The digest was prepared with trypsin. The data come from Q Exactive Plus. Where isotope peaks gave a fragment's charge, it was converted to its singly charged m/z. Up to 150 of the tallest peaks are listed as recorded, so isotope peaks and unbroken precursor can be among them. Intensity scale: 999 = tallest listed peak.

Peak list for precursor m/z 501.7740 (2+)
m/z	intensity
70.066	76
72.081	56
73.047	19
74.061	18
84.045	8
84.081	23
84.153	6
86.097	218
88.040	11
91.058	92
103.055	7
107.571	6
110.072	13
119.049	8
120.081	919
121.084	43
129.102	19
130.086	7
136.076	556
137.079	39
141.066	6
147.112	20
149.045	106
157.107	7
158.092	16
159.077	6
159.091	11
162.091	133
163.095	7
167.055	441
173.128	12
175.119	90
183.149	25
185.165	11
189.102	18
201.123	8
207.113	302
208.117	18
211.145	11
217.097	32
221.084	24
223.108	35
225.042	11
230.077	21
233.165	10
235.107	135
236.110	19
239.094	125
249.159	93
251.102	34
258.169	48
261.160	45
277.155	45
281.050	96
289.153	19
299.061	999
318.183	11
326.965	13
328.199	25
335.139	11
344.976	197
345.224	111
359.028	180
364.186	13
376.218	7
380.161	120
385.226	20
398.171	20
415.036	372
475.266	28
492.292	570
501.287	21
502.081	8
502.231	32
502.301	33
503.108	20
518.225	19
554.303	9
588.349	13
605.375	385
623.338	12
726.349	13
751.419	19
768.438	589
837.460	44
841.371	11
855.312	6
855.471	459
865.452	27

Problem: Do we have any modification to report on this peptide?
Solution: None to report.

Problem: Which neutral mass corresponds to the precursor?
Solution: It comes to 1001.533 Da, via (m/z − 1.00728) × 2.

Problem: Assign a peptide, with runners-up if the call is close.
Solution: FSYLFGLR, probability 0.99

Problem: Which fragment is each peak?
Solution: imm L/I = 86.10; imm F = 120.08; imm F isotope = 121.08; imm Y = 136.08; imm Y isotope = 137.08; y1-H2O = 157.11; y1-NH3 = 158.09; y1 = 175.12; a2 = 207.11; a2 isotope = 208.12; b2-H2O = 217.10; int. SY-CO = 223.11; int. LF-CO = 233.17; b2 = 235.11; b2 isotope = 236.11; int. YL-CO = 249.16; int. SY = 251.10; int. LF = 261.16; int. YL = 277.16; int. LFG = 318.18; y3-NH3 = 328.20; y3 = 345.22; int. SYL = 364.19; b3-H2O = 380.16; b3 = 398.17; y4-NH3 = 475.27; y4 = 492.29; y5-NH3 = 588.35; y5 = 605.38; y6-NH3 = 751.42; y6 = 768.44; y7-H2O = 837.46; y7 = 855.47

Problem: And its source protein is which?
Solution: TonB-dependent receptor (BKM63_23200, A0A1J7CJE6), residues 494 to 501 (shared; other genes: 1).